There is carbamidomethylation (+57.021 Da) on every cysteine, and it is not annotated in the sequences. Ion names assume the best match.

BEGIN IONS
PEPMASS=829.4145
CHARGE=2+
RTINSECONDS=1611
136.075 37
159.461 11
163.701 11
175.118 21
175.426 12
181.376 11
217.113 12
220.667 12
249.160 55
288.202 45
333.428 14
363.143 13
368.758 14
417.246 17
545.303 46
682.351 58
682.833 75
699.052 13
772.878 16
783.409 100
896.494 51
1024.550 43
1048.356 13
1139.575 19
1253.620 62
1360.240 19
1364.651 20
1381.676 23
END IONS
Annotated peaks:
175.118 → y1
288.202 → y2
417.246 → y3
545.303 → y4
783.409 → y6
896.494 → y7
1024.550 → y8
1139.575 → y9
1253.620 → y10
1381.676 → y11
772.878 → y12^2
1364.651 → y11-NH3
682.833 → y11-NH3^2
249.160 → a2
136.075 → imm Y
Likeliest peptide: LYQNDQITHQELR
Confidence: 99%
Competing matches: none in contention
Modified residues: none
Molecular formula: C71H112N22O24
Error: -4.5 ppm
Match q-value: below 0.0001
Protein: HAD-superfamily hydrolase, subfamily IA, variant 1 (Fjoh_0412, A5FMW4)
Residues: 57-69
Species: Flavobacterium johnsoniae
Precursor neutral mass: 1656.814 Da
Stretches of unproven order: T8-H9

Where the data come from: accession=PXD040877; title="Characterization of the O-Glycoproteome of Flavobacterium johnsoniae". The sample derives from Flavobacterium johnsoniae UW101. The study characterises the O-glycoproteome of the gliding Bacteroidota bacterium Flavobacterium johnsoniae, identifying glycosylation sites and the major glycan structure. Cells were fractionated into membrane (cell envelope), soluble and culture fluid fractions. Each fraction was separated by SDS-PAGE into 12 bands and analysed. Enzyme: trypsin. Which instrument? Orbitrap Fusion Lumos.